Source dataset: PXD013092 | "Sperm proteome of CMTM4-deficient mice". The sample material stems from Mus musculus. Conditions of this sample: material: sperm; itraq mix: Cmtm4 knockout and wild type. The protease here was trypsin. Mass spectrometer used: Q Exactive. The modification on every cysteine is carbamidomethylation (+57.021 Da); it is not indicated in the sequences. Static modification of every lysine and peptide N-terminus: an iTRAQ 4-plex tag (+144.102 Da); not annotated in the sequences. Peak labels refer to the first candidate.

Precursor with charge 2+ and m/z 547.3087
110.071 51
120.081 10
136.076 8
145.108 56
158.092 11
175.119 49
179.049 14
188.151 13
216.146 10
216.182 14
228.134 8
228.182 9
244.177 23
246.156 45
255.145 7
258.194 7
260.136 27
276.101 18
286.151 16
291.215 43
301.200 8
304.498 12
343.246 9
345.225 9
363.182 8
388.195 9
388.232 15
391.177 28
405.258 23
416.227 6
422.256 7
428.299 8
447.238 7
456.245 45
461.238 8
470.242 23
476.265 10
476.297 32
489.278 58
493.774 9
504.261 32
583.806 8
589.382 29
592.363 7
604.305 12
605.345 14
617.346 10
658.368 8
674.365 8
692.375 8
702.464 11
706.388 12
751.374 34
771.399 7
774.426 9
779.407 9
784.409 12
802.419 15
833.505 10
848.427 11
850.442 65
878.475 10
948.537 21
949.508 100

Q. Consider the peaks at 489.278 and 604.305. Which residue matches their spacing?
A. The two peaks differ by 115.027; this matches aspartate (D), residue mass 115.027.

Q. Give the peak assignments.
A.
175.119: y1 +R
489.278: y4 +SVQ
604.305: y5 +D
751.374: y6 +F
850.442: y7 +V
244.177: b1 +V
343.246: b2 +V
605.345: b4 +FD
692.375: b5 +S
158.092: y1-NH3
286.151: y2-NH3
674.365: b5-H2O
216.182: a1
120.081: F immonium
145.108: cleaved tag

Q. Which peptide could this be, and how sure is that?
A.
#1 VVFDSVQR, very strong

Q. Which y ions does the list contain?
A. y1, y4, y5, y6 and y7.